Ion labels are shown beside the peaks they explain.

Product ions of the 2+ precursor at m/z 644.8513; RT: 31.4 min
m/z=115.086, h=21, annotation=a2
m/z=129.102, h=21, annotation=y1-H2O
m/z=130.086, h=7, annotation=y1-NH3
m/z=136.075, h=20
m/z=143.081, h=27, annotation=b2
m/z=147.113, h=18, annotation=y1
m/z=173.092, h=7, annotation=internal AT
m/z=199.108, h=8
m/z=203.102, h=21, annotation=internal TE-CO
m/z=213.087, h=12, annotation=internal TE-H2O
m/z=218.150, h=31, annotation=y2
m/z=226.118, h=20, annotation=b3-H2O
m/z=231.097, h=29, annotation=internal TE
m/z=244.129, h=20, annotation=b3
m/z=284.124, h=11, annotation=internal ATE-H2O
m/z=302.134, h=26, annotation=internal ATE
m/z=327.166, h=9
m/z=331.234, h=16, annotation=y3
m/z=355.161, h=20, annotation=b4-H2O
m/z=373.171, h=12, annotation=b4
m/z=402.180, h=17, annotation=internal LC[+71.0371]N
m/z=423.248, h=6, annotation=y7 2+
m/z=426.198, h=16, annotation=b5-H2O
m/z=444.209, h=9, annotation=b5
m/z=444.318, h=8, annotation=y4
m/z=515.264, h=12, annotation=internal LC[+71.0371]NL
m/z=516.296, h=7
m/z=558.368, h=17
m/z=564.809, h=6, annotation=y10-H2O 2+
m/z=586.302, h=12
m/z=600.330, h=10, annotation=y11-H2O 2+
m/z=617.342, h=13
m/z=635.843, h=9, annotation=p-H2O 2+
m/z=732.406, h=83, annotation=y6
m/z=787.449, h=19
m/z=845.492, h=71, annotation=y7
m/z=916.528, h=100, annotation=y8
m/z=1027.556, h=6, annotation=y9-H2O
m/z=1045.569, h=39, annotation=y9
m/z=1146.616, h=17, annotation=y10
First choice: AATEALC[+71.0371]NLLAK (medium, 75%)
Observed mass: 1287.688 Da

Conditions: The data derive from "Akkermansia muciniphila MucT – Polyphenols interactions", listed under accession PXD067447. In terms of species, the sample is from Akkermansia muciniphila ATCC BAA-835. Experimental condition: strain: MucT (ATCC BAA-835); material: cells; medium: basal medium; treatment: vehicle control; time: 21 h. Digestion: trypsin. These are HCD spectra acquired on Orbitrap Exploris 480.